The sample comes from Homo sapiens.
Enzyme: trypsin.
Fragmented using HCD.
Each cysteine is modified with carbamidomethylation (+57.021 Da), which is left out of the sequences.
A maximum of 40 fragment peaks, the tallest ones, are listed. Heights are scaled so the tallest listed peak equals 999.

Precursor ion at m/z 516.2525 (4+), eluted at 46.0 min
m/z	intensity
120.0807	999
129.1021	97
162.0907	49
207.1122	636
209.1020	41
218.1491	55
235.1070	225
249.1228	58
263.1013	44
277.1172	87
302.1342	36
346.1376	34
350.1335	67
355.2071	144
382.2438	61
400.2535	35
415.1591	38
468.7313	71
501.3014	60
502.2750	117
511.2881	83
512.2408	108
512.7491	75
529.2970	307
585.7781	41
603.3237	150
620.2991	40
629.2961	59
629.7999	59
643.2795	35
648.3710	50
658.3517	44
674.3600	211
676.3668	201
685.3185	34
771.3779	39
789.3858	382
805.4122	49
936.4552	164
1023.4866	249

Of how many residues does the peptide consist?
The peptide has 18 residues.

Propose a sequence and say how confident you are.
KVATEFESFSFDATFHAK (confident, 99%)

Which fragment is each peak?
218.1491 (y2+), 355.2071 (y3+), 502.2750 (y4+), 603.3237 (y5+), 674.3600 (y6+), 789.3858 (y7+), 936.4552 (y8+), 468.7313 (y8++), 1023.4866 (y9+), 585.7781 (y10++), 629.2961 (y11++), 400.2535 (b4+), 529.2970 (b5+), 676.3668 (b6+), 805.4122 (b7+), 129.1021 (y1-H2O+), 771.3779 (y7-H2O+), 382.2438 (b4-H2O+), 511.2881 (b5-H2O+), 658.3517 (b6-H2O+), 501.3014 (a5+), 648.3710 (a6+), 207.1122 (SF-CO internal), 209.1020 (HA internal), 235.1070 (SF internal), 249.1228 (TF internal), 263.1013 (FD internal), 277.1172 (EF internal), 302.1342 (ATE internal), 350.1335 (SFD internal), 120.0807 (immonium F), 629.7999 (y11++ isotope)

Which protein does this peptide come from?
Caspase-3 (CASP3, P42574), residues 242 to 259.

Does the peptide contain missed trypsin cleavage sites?
No cut occurred after K1, so the count is 1.

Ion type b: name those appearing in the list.
b4, b5, b6 and b7.